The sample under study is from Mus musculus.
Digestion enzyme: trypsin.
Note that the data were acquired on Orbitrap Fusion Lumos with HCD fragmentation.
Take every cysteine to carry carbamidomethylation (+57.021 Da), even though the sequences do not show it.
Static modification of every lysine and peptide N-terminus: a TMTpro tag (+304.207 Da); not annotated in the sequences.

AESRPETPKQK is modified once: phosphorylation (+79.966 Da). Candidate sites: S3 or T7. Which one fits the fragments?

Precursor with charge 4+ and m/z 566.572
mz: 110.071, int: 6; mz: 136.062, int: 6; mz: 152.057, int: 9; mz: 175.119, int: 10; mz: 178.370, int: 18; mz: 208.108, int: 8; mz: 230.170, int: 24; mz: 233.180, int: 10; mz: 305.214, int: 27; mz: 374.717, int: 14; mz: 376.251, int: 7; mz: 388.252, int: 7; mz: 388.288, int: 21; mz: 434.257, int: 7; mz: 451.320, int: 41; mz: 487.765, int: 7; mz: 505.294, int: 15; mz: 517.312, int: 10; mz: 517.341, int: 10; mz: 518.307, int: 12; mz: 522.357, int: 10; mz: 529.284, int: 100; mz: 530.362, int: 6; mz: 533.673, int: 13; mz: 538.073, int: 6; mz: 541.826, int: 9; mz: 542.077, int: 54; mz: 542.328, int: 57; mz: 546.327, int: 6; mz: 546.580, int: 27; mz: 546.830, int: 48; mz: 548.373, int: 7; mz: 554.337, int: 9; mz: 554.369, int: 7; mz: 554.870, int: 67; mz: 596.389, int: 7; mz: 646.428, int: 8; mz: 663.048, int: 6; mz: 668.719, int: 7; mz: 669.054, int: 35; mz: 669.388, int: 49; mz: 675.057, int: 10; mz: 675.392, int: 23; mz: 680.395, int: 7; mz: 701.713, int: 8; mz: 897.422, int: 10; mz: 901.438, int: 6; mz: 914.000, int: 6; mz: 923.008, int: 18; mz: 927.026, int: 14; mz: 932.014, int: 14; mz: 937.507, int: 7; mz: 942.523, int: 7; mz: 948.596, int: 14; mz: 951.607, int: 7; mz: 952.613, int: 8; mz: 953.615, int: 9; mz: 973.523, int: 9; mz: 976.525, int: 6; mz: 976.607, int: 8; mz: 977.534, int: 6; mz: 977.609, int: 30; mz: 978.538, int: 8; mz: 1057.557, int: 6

The residue carrying it is T7: AESRPET[+79.9663]PKQK. Evidence: b4^2 at 374.717 and b6^2 at 487.765. Fits T7. Does not fit S3.

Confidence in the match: 0.99
Marked peaks:
305.214,whole tag
374.717,b4^2
376.251,b1
451.320,y1
487.765,b6^2
505.294,b2
529.284,b7-H3PO4^2
542.077,precursor-H3PO4^4
542.328,precursor-H3PO4^4 13C
554.870,y4^2
596.389,y5-H3PO4^2
1057.557,b7-H3PO4